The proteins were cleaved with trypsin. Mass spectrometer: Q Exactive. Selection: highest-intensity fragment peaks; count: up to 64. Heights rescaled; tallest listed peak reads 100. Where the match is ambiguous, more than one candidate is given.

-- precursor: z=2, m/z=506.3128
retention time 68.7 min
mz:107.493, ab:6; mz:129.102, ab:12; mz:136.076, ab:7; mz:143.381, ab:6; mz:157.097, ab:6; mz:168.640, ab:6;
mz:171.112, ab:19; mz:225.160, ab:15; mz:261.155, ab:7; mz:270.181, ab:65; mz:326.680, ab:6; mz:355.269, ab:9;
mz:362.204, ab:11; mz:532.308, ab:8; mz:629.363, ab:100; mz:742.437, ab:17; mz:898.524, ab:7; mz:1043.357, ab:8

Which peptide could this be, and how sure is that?
LGVLPGLTNK [confident]

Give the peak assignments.
y6	629.363
b3	270.181
b2	171.112
y7	742.437
y1-H2O	129.102
y3	362.204
y5	532.308
y9	898.524
y2	261.155
int. GV	157.097

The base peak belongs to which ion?
The peak at m/z 629.363 belongs to y6, i.e. the last 6 residues (PGLTNK), charge 1+.

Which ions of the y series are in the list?
y2, y3, y5, y6, y7 and y9.

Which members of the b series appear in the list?
b2 and b3.

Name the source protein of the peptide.
Small ribosomal subunit protein uS4c (rps4, Q6YXP3, Physcomitrium patens), residues 15 to 24.